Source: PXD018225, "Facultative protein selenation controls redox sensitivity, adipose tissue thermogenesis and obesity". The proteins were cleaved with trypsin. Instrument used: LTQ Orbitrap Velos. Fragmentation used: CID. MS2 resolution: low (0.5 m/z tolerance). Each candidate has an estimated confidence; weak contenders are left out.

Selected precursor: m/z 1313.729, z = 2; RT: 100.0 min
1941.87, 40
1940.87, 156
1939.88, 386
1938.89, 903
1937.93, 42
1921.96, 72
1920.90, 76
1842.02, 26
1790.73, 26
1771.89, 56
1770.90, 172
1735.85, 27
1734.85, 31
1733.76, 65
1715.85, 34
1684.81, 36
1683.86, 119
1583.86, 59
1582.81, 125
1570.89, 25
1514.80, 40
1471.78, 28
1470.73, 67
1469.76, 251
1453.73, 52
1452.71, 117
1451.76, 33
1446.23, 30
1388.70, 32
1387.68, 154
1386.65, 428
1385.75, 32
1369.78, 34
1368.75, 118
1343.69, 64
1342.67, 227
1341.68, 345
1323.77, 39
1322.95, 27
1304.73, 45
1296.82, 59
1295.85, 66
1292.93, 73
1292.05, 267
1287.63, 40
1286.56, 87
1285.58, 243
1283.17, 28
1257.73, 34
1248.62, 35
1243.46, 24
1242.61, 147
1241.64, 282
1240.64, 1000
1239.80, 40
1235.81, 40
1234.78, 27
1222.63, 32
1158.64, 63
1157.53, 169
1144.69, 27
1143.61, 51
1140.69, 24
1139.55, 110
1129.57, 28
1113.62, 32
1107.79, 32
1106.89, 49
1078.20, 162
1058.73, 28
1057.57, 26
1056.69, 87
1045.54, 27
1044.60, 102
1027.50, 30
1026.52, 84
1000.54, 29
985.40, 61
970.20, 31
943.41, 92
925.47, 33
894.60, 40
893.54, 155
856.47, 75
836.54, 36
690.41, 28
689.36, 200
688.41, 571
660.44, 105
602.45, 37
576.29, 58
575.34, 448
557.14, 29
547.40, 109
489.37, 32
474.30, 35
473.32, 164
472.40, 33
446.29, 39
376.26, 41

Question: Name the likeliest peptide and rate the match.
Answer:
1. (tmt)-ESEIPASTIQTPSYGFSLLK(tmt), secure

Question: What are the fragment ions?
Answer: y1 at 376.26, b2 at 446.29, y2 at 489.37, b3-H2O at 557.14, b3 at 575.34, b3 iso1 at 576.29, y3 at 602.45, a4 at 660.44, b4 at 688.41, y4 at 689.36, y4 iso1 at 690.41, y5 at 836.54, b6 at 856.47, y6 at 893.54, y6 iso1 at 894.60, b7-H2O at 925.47, b7 at 943.41, b8-H2O or y17++ at 1026.52, b8 at 1044.60, b8 iso1 at 1045.54, y7 at 1056.69, y7 iso1 at 1057.57, a9 at 1129.57, b9-H2O at 1139.55, b9-H2O iso1 at 1140.69, y8 at 1143.61, y8 iso1 at 1144.69, b9 at 1157.53, b9 iso1 at 1158.64, y9-H2O at 1222.63, y9 at 1240.64, y9 iso1 at 1241.64, b10 at 1285.58, b10 iso1 at 1286.56, precursor-H2O++ at 1304.73, y10 at 1341.68, y10 iso1 at 1342.67, b11-H2O at 1368.75, b11-H2O iso1 at 1369.78, b11 at 1386.65, b11 iso1 at 1387.68, y11-H2O at 1451.76, y11-NH3 at 1452.71, y11-NH3 iso1 at 1453.73, y11 at 1469.76, y11 iso1 at 1470.73, y12 at 1582.81, y12 iso1 at 1583.86, y13 at 1683.86, y13 iso1 at 1684.81, b14-H2O at 1715.85, b14 at 1733.76, b14 iso1 at 1734.85, y14 at 1770.90, y14 iso1 at 1771.89, b15 at 1790.73, y15 at 1842.02, b16 at 1937.93, y16 at 1938.89, y16 iso1 at 1939.88